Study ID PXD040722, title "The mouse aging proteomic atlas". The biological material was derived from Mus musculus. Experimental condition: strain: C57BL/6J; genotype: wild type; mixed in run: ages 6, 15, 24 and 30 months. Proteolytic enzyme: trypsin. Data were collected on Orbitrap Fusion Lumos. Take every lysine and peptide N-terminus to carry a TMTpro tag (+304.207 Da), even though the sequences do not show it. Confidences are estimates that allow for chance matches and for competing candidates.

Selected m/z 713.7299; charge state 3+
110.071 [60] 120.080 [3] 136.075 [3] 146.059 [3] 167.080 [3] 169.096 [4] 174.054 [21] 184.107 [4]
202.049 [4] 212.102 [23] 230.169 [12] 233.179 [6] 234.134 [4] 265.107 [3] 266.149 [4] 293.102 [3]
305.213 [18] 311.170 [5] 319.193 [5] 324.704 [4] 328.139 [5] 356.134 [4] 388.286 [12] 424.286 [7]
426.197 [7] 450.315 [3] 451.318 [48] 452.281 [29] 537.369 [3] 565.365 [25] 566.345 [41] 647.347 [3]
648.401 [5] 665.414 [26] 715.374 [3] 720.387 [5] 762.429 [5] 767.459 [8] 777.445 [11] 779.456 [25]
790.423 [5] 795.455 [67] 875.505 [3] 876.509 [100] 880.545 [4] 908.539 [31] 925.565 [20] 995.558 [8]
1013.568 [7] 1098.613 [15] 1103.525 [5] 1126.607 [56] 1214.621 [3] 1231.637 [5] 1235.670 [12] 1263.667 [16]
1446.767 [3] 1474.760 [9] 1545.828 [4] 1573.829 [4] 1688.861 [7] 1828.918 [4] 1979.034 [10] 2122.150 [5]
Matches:
1) FITEIW[Dioxidation]HPNVDK [0.90]
Precursor mass error: +1.0 ppm | Intensity explained: 82% | Bonds covered: 10 of 11 | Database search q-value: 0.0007 | Protein: Ubiquitin-conjugating enzyme E2 G1 (Ube2g1, P62254) | Taxon: Mus musculus | Neutral mass: 2138.168 Da
Peak assignments: 110.071: immonium H, 120.080: immonium F, 184.107: PN-CO internal, 212.102: PN internal, 305.213: tag ion, 311.170: PNV internal, 328.139: W[Dioxidation]H-CO internal, 356.134: W[Dioxidation]H internal, 424.286: a1, 426.197: PNVD internal, 451.318: y1, 452.281: b1, 537.369: a2, 565.365: b2, 566.345: y2, 648.401: b3-H2O, 665.414: y3, 762.429: y4-NH3, 767.459: a4, 777.445: b4-H2O, 779.456: y4, 795.455: b4, 876.509: y5, 880.545: a5, 908.539: b5, 995.558: y6-H2O, 1013.568: y6, 1098.613: a6, 1126.607: b6, 1231.637: y7, 1235.670: a7, 1263.667: b7, 1446.767: a9, 1474.760: b9, 1545.828: a10, 1573.829: b10, 1688.861: b11